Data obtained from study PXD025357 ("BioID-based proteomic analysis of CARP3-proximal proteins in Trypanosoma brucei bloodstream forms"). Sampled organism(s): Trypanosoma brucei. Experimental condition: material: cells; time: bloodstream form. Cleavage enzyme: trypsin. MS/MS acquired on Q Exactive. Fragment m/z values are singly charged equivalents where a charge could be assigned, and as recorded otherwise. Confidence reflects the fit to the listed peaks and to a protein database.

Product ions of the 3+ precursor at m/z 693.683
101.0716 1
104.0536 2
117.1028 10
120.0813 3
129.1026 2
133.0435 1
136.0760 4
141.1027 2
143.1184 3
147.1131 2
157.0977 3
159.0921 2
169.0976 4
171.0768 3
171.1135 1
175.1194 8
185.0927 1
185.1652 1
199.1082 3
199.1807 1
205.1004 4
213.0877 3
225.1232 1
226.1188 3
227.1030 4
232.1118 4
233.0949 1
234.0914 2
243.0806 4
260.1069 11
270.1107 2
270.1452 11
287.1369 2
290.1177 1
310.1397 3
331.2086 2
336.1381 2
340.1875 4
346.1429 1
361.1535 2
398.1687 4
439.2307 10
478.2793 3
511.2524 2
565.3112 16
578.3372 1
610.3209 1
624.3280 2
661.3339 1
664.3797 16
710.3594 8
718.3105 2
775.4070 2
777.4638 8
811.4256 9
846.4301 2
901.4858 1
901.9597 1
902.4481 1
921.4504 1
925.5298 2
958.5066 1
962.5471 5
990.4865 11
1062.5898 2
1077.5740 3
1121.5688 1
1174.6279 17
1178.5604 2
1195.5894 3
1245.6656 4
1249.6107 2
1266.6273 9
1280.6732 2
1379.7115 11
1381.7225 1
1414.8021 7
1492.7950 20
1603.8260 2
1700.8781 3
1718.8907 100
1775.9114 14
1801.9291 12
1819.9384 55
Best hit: VC[+57.0215]TPELIAWALDRDTYR
Est. probability: 99%
Other possibilities: none in contention
Modified residues: carbamidomethylation on C2 | Calculated mass: 2078.0255 Da | Intensity explained: 60% | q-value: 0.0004 | Taxon: Trypanosoma brucei | Precursor neutral mass: 2078.027 Da | Order not fixed by the main ion series: W9-D12, R13-D14, T15-Y16
Peak identities:
  1718.8907 y14
  1819.9384 y15
  1492.7950 y12
  1801.9291 y15-18
  1379.7115 y11
  990.4865 y16^2
  260.1069 b2
  439.2307 y3
  811.4256 y13^2
  1266.6273 y10
  710.3594 y5
  175.1194 y1
  227.1030 int. PE
  340.1875 int. PEL
  232.1118 a2
  136.0760 immonium Y
  1195.5894 y9
  1700.8781 y14-18
  199.1082 int. TP
  361.1535 b3
  1603.8260 y13-18
  1178.5604 y9-17
  159.0921 immonium W
  1249.6107 y10-17
  901.9597 y15-17^2
  921.4504 y7-17
  171.1135 int. TP-28
  133.0435 immonium C(cam)